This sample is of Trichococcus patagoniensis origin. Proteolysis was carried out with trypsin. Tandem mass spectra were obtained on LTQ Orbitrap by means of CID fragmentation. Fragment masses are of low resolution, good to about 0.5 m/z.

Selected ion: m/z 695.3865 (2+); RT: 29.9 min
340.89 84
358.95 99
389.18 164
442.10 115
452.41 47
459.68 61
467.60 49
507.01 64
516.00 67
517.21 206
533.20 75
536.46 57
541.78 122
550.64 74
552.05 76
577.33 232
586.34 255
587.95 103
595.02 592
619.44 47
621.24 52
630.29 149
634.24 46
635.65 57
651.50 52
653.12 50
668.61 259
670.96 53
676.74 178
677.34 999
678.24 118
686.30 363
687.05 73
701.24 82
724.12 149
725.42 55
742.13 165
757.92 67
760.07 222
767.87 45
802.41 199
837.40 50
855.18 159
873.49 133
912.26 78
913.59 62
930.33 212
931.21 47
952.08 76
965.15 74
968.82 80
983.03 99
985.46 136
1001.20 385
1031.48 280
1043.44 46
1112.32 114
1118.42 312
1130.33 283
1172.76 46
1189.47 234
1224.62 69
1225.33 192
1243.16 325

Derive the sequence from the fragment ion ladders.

Precursor: m/z 695.3865; charge: 2+; neutral mass: 1388.758 Da.

From a start of water plus a proton (19.018), the y ions read from the C-terminal end:
y? 389.18: +370.16 = an unassigned stretch
y? 517.21: +128.03 = K/Q
y? 630.29: +113.08 = L/I
y? 701.24: +70.95 = A
y? 802.41: +101.17 = T
y? 930.33: +127.92 = K/Q
y? 1031.48: +101.15 = T
y? 1118.42: +86.94 = S
y? 1189.47: +71.05 = A
What remains between the final y ion and the whole peptide (MH+)? 200.30 = a gap that could be A + E, or L/I + S, or T + V

From the N-terminus, the b series, with one proton (1.007) as its origin:
b? 358.95: +357.94 = an unassigned stretch
b? 587.95: +229.00 = a gap that could be D + N, or K/Q + T
b? 760.07: +172.12 = a gap that could be A + T, or D + G
b? 873.49: +113.42 = L/I
b? 1001.20: +127.71 = K/Q
b? 1130.33: +129.13 = E
From: last b ion; to: whole peptide (MH+ - H2O); difference: 241.43 = a gap that could be K/Q + L/I

These singly charged ions give only part of the sequence: [gap 200.30]AST(K/Q)TAL(K/Q)E[gap 241.43]. Leu and Ile weigh the same, so both are written L.

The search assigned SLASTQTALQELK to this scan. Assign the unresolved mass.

- SL: calculated 200.116, observed 200.30
- LK: calculated 241.179, observed 241.43
Whole peptide: calculated 1388.751 Da, measured 1388.758.

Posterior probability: 0.99
Matched peaks: y11++ (595.02), b10+ (1001.20), precursor-H2O++ (686.30), y10+ (1118.42), b11+ (1130.33), y9+ (1031.48), y11-H2O++ (586.34), y11+ (1189.47), b8+ (760.07), y8+ (930.33), y4+ (517.21), y7+ (802.41), b8-H2O+ (742.13), y3+ (389.18), b9-H2O+ (855.18), y5+ (630.29), b9+ (873.49), b5-H2O+ (442.10), b11-H2O+ (1112.32), b6+ (587.95), b4+ (358.95), b4-H2O+ (340.89), y6+ (701.24), y8-H2O+ (912.26), y8+ iso1 (931.21)